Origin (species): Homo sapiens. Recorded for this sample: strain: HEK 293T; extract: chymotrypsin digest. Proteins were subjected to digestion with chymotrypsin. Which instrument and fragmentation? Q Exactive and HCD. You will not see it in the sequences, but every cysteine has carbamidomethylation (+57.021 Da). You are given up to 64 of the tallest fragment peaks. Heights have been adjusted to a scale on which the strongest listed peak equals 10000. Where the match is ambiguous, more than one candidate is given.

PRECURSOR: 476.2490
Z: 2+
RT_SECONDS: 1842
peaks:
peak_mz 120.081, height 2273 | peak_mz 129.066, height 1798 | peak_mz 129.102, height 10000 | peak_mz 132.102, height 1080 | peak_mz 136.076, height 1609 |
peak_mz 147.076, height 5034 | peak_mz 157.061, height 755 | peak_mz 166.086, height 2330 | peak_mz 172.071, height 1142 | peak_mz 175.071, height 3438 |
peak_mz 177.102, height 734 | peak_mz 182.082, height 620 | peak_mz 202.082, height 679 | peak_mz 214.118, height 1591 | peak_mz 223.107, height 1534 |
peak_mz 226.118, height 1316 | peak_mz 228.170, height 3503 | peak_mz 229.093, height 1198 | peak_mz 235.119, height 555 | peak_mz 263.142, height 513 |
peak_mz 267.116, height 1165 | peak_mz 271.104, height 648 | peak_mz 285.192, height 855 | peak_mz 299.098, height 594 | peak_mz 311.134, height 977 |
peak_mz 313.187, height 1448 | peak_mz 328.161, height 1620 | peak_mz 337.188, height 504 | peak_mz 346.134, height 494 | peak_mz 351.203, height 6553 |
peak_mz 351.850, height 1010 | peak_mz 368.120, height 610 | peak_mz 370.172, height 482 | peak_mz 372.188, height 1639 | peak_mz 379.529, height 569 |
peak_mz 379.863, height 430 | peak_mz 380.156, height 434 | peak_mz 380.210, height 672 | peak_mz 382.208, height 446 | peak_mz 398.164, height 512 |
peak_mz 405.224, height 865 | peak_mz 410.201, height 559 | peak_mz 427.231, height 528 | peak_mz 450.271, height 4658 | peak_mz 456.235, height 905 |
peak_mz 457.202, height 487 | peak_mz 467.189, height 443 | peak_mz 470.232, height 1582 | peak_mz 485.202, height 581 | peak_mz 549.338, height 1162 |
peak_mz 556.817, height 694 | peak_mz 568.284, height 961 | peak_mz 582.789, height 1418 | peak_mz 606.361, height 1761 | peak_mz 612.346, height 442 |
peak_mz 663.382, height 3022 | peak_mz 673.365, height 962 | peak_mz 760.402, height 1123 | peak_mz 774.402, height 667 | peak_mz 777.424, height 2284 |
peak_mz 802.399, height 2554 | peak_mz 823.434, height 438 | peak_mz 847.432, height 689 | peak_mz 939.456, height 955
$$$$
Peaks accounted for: 351.203: y3, 147.076: a2, 450.271: y4, 228.170: int(VK), 175.071: b2, 663.382: y7, 166.086: y1, 777.424: y8, 120.081: imm(F), 606.361: y6, 328.161: int(NGGV), 214.118: int(GGV), 223.107: y2, 313.187: int(GGVV), 229.093: int(NGG), 549.338: y5, 172.071: int(NG), 760.402: y8-NH3, 285.192: int(VKG), 157.061: b2-H2O, 847.432: y9-NH3, 202.082: int(SN), 271.104: b3-H2O, 485.202: b6-NH3, 346.134: b4
Shortlist:
#1 SSNGGVVKGF | confident, 99%
Modifications: none | Precursor mass error: +1.4 ppm | Cleavages seen: 8 of 9 | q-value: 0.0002 | Source protein: Polypyrimidine tract-binding protein 1 (PTBP1, P26599) | Location: 501-510 | Order not shown by the fragments: none